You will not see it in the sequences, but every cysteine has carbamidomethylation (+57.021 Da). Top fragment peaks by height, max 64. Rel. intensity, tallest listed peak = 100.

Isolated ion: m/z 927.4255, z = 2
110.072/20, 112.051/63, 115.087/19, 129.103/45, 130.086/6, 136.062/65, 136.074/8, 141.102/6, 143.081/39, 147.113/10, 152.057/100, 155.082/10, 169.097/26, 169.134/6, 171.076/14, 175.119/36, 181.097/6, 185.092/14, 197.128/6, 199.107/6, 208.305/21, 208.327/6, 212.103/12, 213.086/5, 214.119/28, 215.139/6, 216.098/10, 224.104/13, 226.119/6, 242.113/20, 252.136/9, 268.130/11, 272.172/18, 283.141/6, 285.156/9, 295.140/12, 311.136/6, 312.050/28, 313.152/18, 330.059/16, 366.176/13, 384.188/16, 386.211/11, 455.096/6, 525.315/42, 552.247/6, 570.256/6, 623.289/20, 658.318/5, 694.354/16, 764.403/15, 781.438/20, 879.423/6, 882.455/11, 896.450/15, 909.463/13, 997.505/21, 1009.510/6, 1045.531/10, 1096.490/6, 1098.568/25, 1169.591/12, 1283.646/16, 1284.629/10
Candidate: AAASTANATTDQQPRLS[Phospho]A
Probability correct: 0.99
PTMs: phosphorylation on S17
Molecular formula: C71H121N24O32P
Calculated monoisotopic mass: 1852.8316 Da
Intensity explained: 28%
Order not fixed by the main ion series: S4-A8, T9-D11, P14-A18
Identified fragments:
115.087: a2+
143.081: b2+
214.119: b3+
283.141: b4-H2O+
384.188: b5-H2O+
525.315: y5-H3PO4+
570.256: b7-NH3+
623.289: y5+
658.318: b8+
781.438: y7-H3PO4+
879.423: y7+
896.450: y8-H3PO4+
997.505: y9-H3PO4+
1098.568: y10-H3PO4+
1169.591: y11-H3PO4+
1283.646: y12-H3PO4+
1284.629: y12-H3PO4+ M+1

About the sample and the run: Sample species: Neurospora crassa. Recorded for this sample: strain: FGSC 2489; genotype: wild type; medium: Vogel's salts, pre-grown on 2% sucrose; treatment: D-glucose; dose: 2 mM; time: 2 minute; extract: IMAC phosphopeptide enrichment. The spectra were recorded on Q Exactive.